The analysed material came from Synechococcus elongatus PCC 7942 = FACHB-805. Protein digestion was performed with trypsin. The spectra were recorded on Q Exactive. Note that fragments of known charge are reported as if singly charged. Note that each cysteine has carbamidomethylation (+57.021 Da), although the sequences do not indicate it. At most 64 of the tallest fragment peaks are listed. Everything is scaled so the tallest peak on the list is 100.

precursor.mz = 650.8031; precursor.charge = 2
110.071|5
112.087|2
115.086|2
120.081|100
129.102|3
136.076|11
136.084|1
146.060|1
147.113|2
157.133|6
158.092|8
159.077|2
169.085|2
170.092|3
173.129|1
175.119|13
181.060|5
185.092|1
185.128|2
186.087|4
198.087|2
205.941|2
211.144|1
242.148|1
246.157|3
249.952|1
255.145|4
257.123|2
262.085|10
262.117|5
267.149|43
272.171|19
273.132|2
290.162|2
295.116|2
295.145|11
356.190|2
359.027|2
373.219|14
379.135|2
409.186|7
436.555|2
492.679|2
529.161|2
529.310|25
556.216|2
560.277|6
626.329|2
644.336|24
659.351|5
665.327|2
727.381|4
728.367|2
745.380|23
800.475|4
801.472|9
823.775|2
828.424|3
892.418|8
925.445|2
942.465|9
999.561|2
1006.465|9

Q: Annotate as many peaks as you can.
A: Imm-R-NH3 = 112.087, Imm-F = 120.081, y1-NH3 = 158.092, y1 = 175.119, y2-NH3 = 255.145, NM(+15.99) internal = 262.085, FN internal = 262.117, a2 = 267.149, y2 = 272.171, b2 = 295.145, y3-NH3 = 356.190, y3 = 373.219, b3 = 409.186, y5 = 529.310, y6-H2O = 626.329, y6 = 644.336, y7 = 745.380, y8-CH4SO = 828.424, y8 = 892.418, y9-CH4SO = 942.465, y9 = 1006.465

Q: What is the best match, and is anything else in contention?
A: FFNM(+15.99)TN(+0.98)GVTPR
Match probability: 99%
Other contenders: none in contention

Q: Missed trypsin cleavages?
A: There are none.

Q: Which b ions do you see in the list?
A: b2 and b3.